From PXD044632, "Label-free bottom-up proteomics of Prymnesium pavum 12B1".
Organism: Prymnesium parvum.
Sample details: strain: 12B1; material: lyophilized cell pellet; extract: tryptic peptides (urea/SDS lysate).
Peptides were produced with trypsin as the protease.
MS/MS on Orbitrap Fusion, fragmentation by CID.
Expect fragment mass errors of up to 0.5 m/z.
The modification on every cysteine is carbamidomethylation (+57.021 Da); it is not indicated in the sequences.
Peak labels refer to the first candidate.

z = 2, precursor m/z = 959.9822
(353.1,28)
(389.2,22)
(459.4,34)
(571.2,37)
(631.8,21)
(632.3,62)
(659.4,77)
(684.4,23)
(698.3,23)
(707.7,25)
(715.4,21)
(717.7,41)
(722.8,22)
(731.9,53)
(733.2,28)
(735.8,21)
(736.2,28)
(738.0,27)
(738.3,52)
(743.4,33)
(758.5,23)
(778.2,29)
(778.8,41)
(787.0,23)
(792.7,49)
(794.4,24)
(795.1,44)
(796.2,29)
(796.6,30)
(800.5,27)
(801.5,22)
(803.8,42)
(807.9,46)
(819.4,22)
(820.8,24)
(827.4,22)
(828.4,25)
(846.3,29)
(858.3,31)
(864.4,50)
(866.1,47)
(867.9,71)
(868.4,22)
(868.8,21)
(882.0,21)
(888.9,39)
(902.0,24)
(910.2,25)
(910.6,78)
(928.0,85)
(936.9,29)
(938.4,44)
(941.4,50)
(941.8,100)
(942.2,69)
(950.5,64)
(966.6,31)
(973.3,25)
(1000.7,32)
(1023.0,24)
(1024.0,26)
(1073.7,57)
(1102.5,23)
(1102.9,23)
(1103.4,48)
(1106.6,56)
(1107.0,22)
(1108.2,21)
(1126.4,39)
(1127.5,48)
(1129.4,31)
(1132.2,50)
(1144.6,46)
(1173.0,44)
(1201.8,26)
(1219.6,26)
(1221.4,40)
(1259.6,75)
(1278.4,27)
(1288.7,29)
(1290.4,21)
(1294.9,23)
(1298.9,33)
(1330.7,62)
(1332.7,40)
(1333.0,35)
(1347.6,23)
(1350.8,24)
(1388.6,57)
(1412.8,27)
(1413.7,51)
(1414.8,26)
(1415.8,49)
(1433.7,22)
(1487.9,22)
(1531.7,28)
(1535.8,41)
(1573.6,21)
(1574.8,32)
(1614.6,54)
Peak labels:
m/z 459.4: y5
m/z 659.4: y7
m/z 796.6: y8
m/z 803.8: y15++
m/z 828.4: b9-H2O
m/z 846.3: b9
m/z 867.9: y17++
m/z 910.6: y9
m/z 1073.7: y10
m/z 1144.6: y11
m/z 1259.6: y12
m/z 1347.6: b13
m/z 1388.6: y13
m/z 1531.7: b15
m/z 1535.8: y14
Shortlist:
* AIGAAFEDAYNHSLAGAIK	secure, 99%
Bonds covered: 13 of 18
Protein's organism: Prymnesium parvum
Precursor neutral mass: 1917.950 Da